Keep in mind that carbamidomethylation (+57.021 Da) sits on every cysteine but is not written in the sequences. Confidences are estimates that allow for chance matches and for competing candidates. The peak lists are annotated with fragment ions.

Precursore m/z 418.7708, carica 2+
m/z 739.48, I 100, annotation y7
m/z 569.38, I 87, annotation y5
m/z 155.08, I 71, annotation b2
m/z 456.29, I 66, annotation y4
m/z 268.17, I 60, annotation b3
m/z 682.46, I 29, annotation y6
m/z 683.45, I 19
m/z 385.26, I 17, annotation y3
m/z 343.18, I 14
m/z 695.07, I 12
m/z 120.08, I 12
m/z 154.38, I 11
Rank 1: PGLLAPLR [confident, 99%]
Calculated mass: 835.5280 Da | Mass error: -1.1 ppm | Matched intensity: 86% | Backbone bonds with an ion: 5 of 7 | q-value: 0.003 | From protein: Collagen alpha-3(VI) chain (COL6A3, P12111) | Residues: 618-625 | Peptide ends: one end was not made by the enzyme

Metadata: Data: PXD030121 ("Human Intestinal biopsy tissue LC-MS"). This one is from Homo sapiens. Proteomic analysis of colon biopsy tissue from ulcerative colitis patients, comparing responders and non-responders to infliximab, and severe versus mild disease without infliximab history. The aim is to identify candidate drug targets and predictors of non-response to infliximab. Sample conditions: material: colon biopsy tissue; clinical group: severe ulcerative colitis; treatment: none (no infliximab history). The protein sample was treated with trypsin for digestion. Data were collected with HCD fragmentation on Orbitrap Exploris 480.